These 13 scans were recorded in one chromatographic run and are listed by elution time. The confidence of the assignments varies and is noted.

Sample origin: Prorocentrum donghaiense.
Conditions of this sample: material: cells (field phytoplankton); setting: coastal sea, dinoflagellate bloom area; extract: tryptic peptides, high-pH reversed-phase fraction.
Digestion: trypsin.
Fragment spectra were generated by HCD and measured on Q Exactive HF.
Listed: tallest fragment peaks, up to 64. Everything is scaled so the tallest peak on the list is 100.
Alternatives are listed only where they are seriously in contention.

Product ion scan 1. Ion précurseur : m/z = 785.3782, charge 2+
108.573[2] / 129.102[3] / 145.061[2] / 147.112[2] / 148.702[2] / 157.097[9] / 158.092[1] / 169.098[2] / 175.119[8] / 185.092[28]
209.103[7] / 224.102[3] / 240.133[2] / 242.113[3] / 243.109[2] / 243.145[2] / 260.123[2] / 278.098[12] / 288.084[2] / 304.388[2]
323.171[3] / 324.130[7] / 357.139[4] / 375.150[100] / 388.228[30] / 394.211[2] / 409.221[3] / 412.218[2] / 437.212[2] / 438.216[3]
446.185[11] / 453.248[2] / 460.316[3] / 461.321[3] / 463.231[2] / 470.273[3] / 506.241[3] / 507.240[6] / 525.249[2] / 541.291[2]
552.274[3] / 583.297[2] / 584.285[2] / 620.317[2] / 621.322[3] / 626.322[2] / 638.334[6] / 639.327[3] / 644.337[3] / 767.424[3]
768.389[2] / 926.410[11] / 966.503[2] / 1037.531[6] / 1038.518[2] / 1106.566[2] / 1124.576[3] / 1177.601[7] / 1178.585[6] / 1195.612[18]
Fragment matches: 278.10 (y3 +SGD), 375.15 (y4 +P), 446.19 (y5 +A), 926.41 (y11), 243.15 (b2 +KN), 470.27 (b4 +QV), 644.34 (b6 +SS), 966.50 (b10), 1037.53 (b11 +A), 1124.58 (b12 +S), 1195.61 (b13 +A), 357.14 (y4-H2O), 453.25 (b4-NH3), 626.32 (b6-H2O), 1106.57 (b12-H2O), 1177.60 (b13-H2O), 1178.59 (b13-NH3), 145.06 (int(SG)), 157.10 (int(SP-CO)), 169.10 (int(PA)), 185.09 (int(SP)), 224.10 (int(SPG-H2O)), 240.13 (int(PAA)), 242.11 (int(SPG)), 243.11 (int(NQ)), 323.17 (int(PGPA)), 394.21 (int(PGPAA))
ID: KNQVSSPGPAASAPSGD
Conf.: very strong, 99%
Calculated monoisotopic mass: 1568.7431 Da | Measured neutral mass: 1568.742 Da | Peptide ends: one end was not made by the enzyme

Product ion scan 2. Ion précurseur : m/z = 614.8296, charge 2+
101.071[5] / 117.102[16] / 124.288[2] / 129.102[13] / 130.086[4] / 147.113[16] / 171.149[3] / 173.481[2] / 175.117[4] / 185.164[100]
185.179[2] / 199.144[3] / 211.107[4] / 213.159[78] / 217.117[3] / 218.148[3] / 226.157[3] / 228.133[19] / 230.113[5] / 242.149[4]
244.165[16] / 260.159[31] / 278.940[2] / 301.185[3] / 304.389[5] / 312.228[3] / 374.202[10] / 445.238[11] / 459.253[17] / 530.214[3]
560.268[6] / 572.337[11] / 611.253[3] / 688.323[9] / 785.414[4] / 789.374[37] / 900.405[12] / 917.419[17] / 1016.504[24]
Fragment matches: 147.11 (y1 +K), 260.16 (y2 +P(+15.99)), 374.20 (y3 +N), 445.24 (y4 +A), 560.27 (y5 +D), 688.32 (y6 +Q), 789.37 (y7 +T), 917.42 (y8 +Q), 1016.50 (y9 +V), 213.16 (b2 +LV), 312.23 (b3 +V), 129.10 (y1-H2O), 130.09 (y1-NH3), 242.15 (y2-H2O), 900.41 (y8-NH3), 185.16 (a2), 171.15 (int(VV-CO)), 199.14 (int(VV)), 228.13 (int(VQ)), 230.11 (int(QT)), 101.07 (imm(Q))
ID: LVVQTQDANP(+15.99)K
Conf.: moderate, 75%
Measured neutral mass: 1227.645 Da

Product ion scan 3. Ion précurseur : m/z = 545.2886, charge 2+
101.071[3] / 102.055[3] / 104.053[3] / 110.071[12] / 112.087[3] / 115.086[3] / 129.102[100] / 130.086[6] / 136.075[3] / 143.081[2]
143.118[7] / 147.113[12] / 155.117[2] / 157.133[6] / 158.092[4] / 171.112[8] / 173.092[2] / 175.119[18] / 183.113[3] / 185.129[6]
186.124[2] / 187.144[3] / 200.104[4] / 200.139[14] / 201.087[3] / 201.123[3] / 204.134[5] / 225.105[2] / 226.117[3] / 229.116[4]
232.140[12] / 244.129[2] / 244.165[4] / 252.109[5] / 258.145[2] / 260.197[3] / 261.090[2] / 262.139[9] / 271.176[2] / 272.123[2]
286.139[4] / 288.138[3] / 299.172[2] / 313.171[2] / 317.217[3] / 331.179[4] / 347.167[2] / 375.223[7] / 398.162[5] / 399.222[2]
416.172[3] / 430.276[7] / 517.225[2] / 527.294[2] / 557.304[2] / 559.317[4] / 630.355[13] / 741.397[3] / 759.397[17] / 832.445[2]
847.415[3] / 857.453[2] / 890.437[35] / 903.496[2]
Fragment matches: nothing assigned
ID: no peptide assigned
Measured neutral mass: 1088.563 Da

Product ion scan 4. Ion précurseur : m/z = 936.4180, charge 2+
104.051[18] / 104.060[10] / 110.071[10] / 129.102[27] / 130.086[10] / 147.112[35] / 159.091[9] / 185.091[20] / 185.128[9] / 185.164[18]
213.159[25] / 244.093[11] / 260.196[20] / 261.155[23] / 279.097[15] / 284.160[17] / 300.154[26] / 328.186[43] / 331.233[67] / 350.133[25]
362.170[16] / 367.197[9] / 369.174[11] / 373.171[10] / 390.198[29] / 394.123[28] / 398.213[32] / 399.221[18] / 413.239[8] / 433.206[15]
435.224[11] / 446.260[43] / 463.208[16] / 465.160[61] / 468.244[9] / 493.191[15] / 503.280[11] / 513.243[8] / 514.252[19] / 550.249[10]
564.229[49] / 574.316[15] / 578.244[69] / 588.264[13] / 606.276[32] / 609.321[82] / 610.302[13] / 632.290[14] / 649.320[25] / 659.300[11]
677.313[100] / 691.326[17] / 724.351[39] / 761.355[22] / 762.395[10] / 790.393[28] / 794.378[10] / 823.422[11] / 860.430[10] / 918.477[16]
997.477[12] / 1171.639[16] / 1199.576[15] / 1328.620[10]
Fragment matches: 147.11 (y1 +K), 261.16 (y3 +GG), 398.21 (y4 +H), 513.24 (y5 +D), 761.36 (y7 +TF), 860.43 (y8 +V), 997.48 (y9 +H), 1199.58 (y11 +TT), 1328.62 (y12 +E), 244.09 (b3 +GDA), 129.10 (y1-H2O), 130.09 (y1-NH3), 110.07 (imm(H)), 159.09 (imm(W))
ID: GDANWETTHVTFDHGGK
Conf.: strong, 90%
Calculated monoisotopic mass: 1870.8234 Da | Measured neutral mass: 1870.821 Da | Peptide ends: one end was not made by the enzyme

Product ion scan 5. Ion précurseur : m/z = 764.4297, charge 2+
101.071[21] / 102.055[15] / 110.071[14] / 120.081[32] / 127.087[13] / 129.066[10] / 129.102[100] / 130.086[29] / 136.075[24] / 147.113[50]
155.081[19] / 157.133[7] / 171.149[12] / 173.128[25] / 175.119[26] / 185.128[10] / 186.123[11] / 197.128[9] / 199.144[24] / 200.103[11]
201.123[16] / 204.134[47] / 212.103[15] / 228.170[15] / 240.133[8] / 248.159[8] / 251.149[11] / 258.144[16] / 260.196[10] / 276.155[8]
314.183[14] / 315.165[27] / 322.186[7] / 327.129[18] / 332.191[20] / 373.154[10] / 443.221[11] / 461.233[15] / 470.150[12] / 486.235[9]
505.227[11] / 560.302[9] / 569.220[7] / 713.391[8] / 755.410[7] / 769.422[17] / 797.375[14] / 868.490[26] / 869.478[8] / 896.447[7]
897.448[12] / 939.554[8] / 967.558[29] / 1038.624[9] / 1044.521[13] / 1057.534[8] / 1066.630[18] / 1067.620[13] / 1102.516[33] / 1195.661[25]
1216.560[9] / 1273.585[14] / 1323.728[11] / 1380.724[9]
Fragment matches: 147.11 (y1 +K), 204.13 (y2 +G), 332.19 (y3 +Q), 461.23 (y4 +E), 560.30 (y5 +V), 769.42 (b6), 868.49 (b7 +V), 967.56 (b8 +V), 1066.63 (b9 +V), 1195.66 (b10 +E), 1323.73 (b11 +Q), 1380.72 (b12 +G), 129.10 (y1-H2O), 130.09 (y1-NH3), 186.12 (y2-H2O), 314.18 (y3-H2O), 315.17 (y3-NH3), 443.22 (y4-H2O), 869.48 (y8-H2O), 1038.62 (a9), 755.41 (precursor-NH3 2+), 101.07 (imm(Q)), 102.06 (imm(E))
ID: RIQELEVVVEQGK as its M+1 isotope
Conf.: very strong, 99%
Calculated monoisotopic mass: 1525.8464 Da | Measured neutral mass: 1526.845 Da (M+1 peak)

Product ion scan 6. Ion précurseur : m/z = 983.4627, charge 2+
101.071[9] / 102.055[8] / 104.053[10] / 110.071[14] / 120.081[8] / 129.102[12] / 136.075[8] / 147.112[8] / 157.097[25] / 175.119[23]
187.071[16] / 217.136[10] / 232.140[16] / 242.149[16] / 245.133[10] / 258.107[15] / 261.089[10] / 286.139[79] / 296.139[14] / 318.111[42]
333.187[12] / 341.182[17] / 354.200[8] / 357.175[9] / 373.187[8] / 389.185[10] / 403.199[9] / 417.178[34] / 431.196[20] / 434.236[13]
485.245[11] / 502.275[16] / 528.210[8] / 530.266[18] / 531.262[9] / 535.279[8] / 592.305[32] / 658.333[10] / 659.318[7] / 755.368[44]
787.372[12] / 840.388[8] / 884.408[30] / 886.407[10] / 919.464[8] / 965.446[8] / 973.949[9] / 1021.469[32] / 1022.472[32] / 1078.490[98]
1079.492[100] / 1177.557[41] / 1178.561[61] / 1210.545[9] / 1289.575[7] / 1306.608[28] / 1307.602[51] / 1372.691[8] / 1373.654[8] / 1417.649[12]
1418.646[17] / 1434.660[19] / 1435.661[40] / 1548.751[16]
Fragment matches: 175.12 (y1 +R), 232.14 (y2 +G), 333.19 (y3 +T), 434.24 (y4 +T), 535.28 (y5 +T), 592.31 (y6 +G), 755.37 (y7 +Y), 884.41 (y8 +E), 1021.47 (y9 +H), 1078.49 (y10 +G), 1177.56 (y11 +V), 1306.61 (y12 +E), 1435.66 (y13 +Q(+0.98)), 840.39 (y15 2+ +ML), 157.10 (b2 +VG), 286.14 (b3 +E), 417.18 (b4 +M), 530.27 (b5 +L), 1210.55 (b11), 1289.58 (y12-NH3), 1417.65 (y13-H2O), 129.10 (a2), 389.19 (a4), 973.95 (precursor-H2O 2+), 187.07 (int(GE)), 217.14 (int(ML-CO)), 245.13 (int(ML)), 261.09 (int(EM)), 318.11 (int(GEM)), 431.20 (int(GEML)), 102.06 (imm(E)), 104.05 (imm(M)), 110.07 (imm(H)), 136.08 (imm(Y)), 1022.47 (y9 isotope), 1079.49 (y10 isotope), 1178.56 (y11 isotope), 1307.60 (y12 isotope), 1418.65 (y13-H2O isotope)
ID: VGEMLQ(+0.98)EVGHEYGTTTGR as its M+1 isotope
Conf.: weak, 50%
Other candidates: VGEMLQEVGHEYGTTTGR as its M+2 isotope (very weak, 35%)
The 1 Da shift has two readings: isotope or deamidation.
Measured neutral mass: 1964.911 Da (M+1 peak)

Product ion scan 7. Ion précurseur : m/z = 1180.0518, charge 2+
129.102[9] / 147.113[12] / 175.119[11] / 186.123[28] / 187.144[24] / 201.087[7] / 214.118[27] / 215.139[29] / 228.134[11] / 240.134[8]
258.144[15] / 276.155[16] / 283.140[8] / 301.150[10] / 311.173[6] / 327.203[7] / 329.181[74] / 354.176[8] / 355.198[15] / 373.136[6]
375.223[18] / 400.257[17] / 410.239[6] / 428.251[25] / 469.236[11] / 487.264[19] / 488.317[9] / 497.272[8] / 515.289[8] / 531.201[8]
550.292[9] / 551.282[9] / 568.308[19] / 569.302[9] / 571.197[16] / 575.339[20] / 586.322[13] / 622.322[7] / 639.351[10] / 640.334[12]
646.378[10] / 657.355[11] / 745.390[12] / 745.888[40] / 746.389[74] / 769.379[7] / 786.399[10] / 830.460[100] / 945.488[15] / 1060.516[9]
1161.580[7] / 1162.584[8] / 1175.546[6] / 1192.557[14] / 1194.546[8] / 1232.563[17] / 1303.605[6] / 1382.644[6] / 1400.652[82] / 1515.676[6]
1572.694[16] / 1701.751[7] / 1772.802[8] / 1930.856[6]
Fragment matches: 147.11 (y1 +K), 276.16 (y2 +E), 375.22 (y3 +V), 575.34 (y5 +SL), 646.38 (y6 +A), 830.46 (y8 +PS), 945.49 (y9 +D), 1060.52 (y10 +D), 1175.55 (y11 +D), 1232.56 (y12 +G), 1303.61 (y13 +A), 1400.65 (y14 +P), 1515.68 (y15 +D), 1572.69 (y16 +G), 1701.75 (y17 +E), 1772.80 (y18 +A), 1930.86 (y20 +SA), 215.14 (b2 +TL), 329.18 (b3 +N), 428.25 (b4 +V), 515.29 (b5 +S), 586.32 (b6 +A), 657.36 (b7 +A), 786.40 (b8 +E), 129.10 (y1-H2O), 258.14 (y2-H2O), 1382.64 (y14-H2O), 311.17 (b3-H2O), 410.24 (b4-H2O), 497.27 (b5-H2O), 568.31 (b6-H2O), 639.35 (b7-H2O), 640.33 (b7-NH3), 769.38 (b8-NH3), 187.14 (a2), 400.26 (a4), 186.12 (int(NV-CO)), 201.09 (int(AE)), 214.12 (int(NV)), 228.13 (int(LN)), 283.14 (int(NVS-H2O)), 301.15 (int(NVS)), 327.20 (int(LNV)), 373.14 (int(AEGD)), 571.20 (int(PAGDDD))
ID: TLNVSAAEGDPAGDDDPSASLVEK as its M+1 isotope
Conf.: very strong, 99%
Calculated monoisotopic mass: 2357.0870 Da | Measured neutral mass: 2358.089 Da (M+1 peak)

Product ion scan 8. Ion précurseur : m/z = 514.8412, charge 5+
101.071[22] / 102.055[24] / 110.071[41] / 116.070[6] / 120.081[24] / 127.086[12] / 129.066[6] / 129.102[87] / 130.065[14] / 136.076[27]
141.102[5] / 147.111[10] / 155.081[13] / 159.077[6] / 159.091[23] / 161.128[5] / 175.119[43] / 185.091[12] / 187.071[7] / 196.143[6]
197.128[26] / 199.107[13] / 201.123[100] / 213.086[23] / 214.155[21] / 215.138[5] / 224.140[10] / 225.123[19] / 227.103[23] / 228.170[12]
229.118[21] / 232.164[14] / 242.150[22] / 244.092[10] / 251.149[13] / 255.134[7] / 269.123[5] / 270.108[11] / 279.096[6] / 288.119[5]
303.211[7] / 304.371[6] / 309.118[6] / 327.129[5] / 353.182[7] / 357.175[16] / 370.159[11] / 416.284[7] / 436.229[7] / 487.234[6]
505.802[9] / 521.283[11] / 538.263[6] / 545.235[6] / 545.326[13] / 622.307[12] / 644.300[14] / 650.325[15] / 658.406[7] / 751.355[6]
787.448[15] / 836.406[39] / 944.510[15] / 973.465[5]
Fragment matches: 175.12 (y1 +R), 303.21 (y2 +K), 521.28 (y4 +SM), 650.33 (y5 +E), 836.41 (y6 +W), 973.47 (y7 +H), 487.23 (y7 2+), 228.17 (b2 +VK), 644.30 (b5 +WDD), 270.11 (int(PDG)), 288.12 (int(TAD)), 327.13 (int(PDGG)), 545.24 (int(KWDD)), 102.06 (imm(E)), 110.07 (imm(H)), 159.09 (imm(W))
ID: VKWDDPDGGPETADLHWESMKR as its M+1 isotope
Conf.: strong, 90%
Calculated monoisotopic mass: 2568.1703 Da | Measured neutral mass: 2569.170 Da (M+1 peak)

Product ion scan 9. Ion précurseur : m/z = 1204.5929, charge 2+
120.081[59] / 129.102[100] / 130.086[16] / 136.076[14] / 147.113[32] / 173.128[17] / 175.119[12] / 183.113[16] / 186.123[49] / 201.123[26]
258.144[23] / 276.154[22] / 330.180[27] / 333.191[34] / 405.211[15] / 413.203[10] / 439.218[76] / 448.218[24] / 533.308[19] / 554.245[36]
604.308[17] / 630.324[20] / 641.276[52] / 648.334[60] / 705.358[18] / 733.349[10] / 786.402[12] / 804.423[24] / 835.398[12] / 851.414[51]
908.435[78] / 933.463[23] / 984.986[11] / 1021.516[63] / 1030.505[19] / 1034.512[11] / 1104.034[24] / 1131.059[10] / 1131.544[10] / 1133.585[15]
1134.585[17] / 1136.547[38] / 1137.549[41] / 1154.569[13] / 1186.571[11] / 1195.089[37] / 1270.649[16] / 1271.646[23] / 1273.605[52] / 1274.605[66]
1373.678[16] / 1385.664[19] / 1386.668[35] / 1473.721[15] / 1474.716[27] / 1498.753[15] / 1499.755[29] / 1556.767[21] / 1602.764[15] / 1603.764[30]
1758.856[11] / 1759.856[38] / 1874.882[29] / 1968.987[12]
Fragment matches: 147.11 (y1 +K), 276.15 (y2 +E), 439.22 (y3 +Y), 554.25 (y4 +D), 641.28 (y5 +S), 851.41 (y7 +PL), 908.44 (y8 +G), 1021.52 (y9 +L), 1136.55 (y10 +D), 1273.61 (y11 +H), 1473.72 (y13 +TV), 1602.76 (y14 +E), 1758.86 (y16 +GV), 201.12 (b2 +VT), 405.21 (b4 +FG), 533.31 (b5 +K), 648.33 (b6 +D), 705.36 (b7 +G), 804.42 (b8 +V), 933.46 (b9 +E), 1034.51 (b10 +T), 1133.59 (b11 +V), 1270.65 (b12 +H), 1385.66 (b13 +D), 1498.75 (b14 +L), 129.10 (y1-H2O), 130.09 (y1-NH3), 258.14 (y2-H2O), 183.11 (b2-H2O), 330.18 (b3-H2O), 630.32 (b6-H2O), 173.13 (a2), 1195.09 (precursor-NH3 2+), 186.12 (int(GK)), 333.19 (int(FGK)), 413.20 (int(PLSD)), 448.22 (int(FGKD)), 120.08 (imm(F)), 136.08 (imm(Y)), 1134.59 (b11 isotope), 1137.55 (y10 isotope), 1271.65 (b12 isotope), 1274.61 (y11 isotope), 1386.67 (b13 isotope), 1474.72 (y13 isotope), 1499.76 (b14 isotope), 1603.76 (y14 isotope), 1759.86 (y16 isotope)
ID: VTFGKDGVETVHDLGPLSDYEK as its M+2 isotope
Conf.: very strong, 99%
Calculated monoisotopic mass: 2405.1751 Da | Measured neutral mass: 2407.171 Da (M+2 peak)

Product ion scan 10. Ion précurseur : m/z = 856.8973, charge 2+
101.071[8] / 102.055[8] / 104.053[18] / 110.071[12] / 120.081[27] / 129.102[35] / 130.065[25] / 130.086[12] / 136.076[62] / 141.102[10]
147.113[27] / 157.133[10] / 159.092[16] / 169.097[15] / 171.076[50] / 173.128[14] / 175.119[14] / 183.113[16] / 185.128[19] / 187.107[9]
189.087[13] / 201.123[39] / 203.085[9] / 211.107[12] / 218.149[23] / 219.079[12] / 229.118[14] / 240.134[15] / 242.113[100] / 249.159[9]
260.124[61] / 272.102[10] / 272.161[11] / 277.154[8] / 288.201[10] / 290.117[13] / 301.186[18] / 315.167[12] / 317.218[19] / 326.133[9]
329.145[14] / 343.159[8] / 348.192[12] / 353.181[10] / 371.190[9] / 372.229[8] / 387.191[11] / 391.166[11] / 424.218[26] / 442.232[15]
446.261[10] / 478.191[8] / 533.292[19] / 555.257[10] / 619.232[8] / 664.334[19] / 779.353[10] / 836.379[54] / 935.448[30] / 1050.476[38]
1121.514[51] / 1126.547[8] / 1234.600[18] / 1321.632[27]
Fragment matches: 147.11 (y1 +K), 218.15 (y2 +A), 317.22 (y3 +V), 446.26 (y4 +E), 533.29 (y5 +S), 664.33 (y6 +M), 779.35 (y7 +D), 836.38 (y8 +G), 935.45 (y9 +V), 1050.48 (y10 +D), 1121.51 (y11 +A), 1234.60 (y12 +L), 1321.63 (y13 +S), 189.09 (b2 +ST), 260.12 (b3 +A), 391.17 (b4 +M), 478.19 (b5 +S), 129.10 (y1-H2O), 130.09 (y1-NH3), 201.12 (y2-NH3), 171.08 (b2-H2O), 242.11 (b3-H2O), 157.13 (int(LA-CO)), 185.13 (int(LA)), 203.09 (int(AM)), 211.11 (int(EV-H2O)), 219.08 (int(MS)), 229.12 (int(EV)), 272.16 (int(SLA)), 290.12 (int(AMS)), 343.16 (int(ADVG)), 102.06 (imm(E)), 104.05 (imm(M))
ID: STAMSLADVGDMSEVAK as its M+1 isotope
Conf.: very strong, 99%
Calculated monoisotopic mass: 1710.7804 Da | Measured neutral mass: 1711.780 Da (M+1 peak)

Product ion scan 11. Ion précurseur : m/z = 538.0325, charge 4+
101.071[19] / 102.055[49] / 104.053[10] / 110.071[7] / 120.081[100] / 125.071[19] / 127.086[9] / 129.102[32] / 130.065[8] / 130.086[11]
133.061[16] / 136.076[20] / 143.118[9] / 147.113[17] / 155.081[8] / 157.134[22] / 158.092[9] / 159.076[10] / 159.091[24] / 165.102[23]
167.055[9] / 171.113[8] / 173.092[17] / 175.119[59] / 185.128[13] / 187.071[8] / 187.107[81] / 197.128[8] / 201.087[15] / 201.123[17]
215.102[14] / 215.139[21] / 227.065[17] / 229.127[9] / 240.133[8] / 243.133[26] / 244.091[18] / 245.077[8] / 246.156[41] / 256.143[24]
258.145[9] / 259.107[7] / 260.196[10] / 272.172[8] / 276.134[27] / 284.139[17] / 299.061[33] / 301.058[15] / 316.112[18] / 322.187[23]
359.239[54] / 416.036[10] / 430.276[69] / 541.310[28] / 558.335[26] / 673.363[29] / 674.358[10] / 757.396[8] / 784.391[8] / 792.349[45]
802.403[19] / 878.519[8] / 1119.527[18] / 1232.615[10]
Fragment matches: 175.12 (y1 +R), 246.16 (y2 +A), 359.24 (y3 +L), 430.28 (y4 +A), 558.34 (y5 +Q), 673.36 (y6 +D), 802.40 (y7 +E), 276.13 (b2 +FQ), 1119.53 (b10), 1232.62 (b11 +L), 158.09 (y1-NH3), 229.13 (y2-NH3), 541.31 (y5-NH3), 784.39 (y7-H2O), 259.11 (b2-NH3), 240.13 (int(LSG-H2O)), 258.15 (int(LSG)), 101.07 (imm(Q)), 102.06 (imm(E)), 120.08 (imm(F))
ID: FQEAKEELSGLLEDQALAR as its M+2 isotope
Conf.: very strong, 99%
Calculated monoisotopic mass: 2146.0906 Da | Measured neutral mass: 2148.101 Da (M+2 peak)

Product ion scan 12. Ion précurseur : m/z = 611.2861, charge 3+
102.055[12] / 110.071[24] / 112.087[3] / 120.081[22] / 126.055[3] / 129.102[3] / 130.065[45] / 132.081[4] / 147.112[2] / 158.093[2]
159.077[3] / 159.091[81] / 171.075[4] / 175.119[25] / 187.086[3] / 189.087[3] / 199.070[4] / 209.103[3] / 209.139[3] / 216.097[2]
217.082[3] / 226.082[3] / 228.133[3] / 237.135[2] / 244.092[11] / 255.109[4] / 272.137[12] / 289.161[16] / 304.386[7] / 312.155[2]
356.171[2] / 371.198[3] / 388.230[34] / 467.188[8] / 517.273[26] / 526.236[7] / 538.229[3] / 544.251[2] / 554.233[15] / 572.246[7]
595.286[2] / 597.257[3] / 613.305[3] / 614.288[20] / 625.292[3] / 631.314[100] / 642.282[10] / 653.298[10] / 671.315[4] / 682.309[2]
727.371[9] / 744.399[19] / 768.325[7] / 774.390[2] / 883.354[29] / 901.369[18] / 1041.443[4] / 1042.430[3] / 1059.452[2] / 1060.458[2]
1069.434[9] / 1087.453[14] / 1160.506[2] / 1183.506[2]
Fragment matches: 175.12 (y1 +R), 289.16 (y2 +N), 388.23 (y3 +V), 517.27 (y4 +E), 631.31 (y5 +N), 744.40 (y6 +L), 217.08 (b2 +ES), 572.25 (b5 +FAH), 671.32 (b6 +V), 901.37 (b8 +DD), 1087.45 (b9 +W), 158.09 (y1-NH3), 272.14 (y2-NH3), 613.31 (y5-H2O), 614.29 (y5-NH3), 727.37 (y6-NH3), 199.07 (b2-H2O), 554.23 (b5-H2O), 653.30 (b6-H2O), 768.33 (b7-H2O), 883.35 (b8-H2O), 1069.43 (b9-H2O), 102.06 (a1), 189.09 (a2), 544.25 (a5), 1059.45 (a9), 209.10 (int(AH)), 209.14 (int(HV-CO)), 216.10 (int(NE-CO)), 226.08 (int(NE-H2O)), 228.13 (int(LN)), 237.14 (int(HV)), 244.09 (int(NE)), 356.17 (int(FAH)), 467.19 (int(HVDD)), 110.07 (imm(H)), 112.09 (imm(R-NH3)), 120.08 (imm(F)), 159.09 (imm(W)), 1060.46 (a9 isotope)
ID: ESFAHVDDWLNEVNR as its M+1 isotope
Conf.: very strong, 99%
Calculated monoisotopic mass: 1829.8333 Da | Measured neutral mass: 1830.836 Da (M+1 peak)

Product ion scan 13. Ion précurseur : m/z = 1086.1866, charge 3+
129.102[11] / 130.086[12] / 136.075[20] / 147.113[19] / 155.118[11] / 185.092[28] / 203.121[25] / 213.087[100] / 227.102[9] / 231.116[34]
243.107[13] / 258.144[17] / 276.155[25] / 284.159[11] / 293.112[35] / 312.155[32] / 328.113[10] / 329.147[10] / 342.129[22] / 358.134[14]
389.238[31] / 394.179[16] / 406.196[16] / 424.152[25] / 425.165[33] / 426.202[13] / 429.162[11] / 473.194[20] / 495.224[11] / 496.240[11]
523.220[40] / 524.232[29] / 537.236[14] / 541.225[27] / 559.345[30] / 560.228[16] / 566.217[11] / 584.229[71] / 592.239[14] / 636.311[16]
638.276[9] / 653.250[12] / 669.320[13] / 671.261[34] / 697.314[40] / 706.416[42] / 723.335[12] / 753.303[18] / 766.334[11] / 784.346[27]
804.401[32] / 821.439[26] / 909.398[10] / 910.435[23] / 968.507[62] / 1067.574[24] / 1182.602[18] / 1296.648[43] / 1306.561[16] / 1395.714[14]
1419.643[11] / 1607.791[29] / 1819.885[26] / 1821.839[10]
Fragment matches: 147.11 (y1 +K), 276.16 (y2 +E), 389.24 (y3 +L), 559.35 (y5 +GL), 706.42 (y6 +F), 821.44 (y7 +D), 968.51 (y8 +F), 1067.57 (y9 +V), 1182.60 (y10 +D), 1296.65 (y11 +N), 1395.71 (y12 +V), 1607.79 (y14 +PD), 804.40 (y14 2+), 231.12 (b2 +VM), 394.18 (b3 +Y), 523.22 (b4 +E), 636.31 (b5 +I), 723.34 (b6 +S), 1306.56 (b12), 1419.64 (b13 +I), 129.10 (y1-H2O), 130.09 (y1-NH3), 258.14 (y2-H2O), 203.12 (a2), 495.22 (a4), 185.09 (int(SP)), 213.09 (int(DP)), 227.10 (int(PE)), 243.11 (int(GGQ)), 293.11 (int(YE)), 312.16 (int(PDV)), 328.11 (int(DPD)), 329.15 (int(DVN)), 342.13 (int(PED)), 358.13 (int(DGGQ)), 406.20 (int(YEI)), 424.15 (int(MYE)), 429.16 (int(SPED)), 537.24 (int(MYEI)), 541.23 (int(PDVND)), 584.23 (int(PEDGGQ)), 136.08 (imm(Y))
ID: VMYEISPEDGGQIP(+15.99)DPDVNDVFDFGLLEK as its M+2 isotope
Conf.: moderate, 70%
Other candidates: VMYEISP(+15.99)EDGGQIPDPDVNDVFDFGLLEK as its M+2 isotope (very weak, 20%)
Too few site-determining ions to place the modification firmly.
Measured neutral mass: 3255.538 Da (M+2 peak)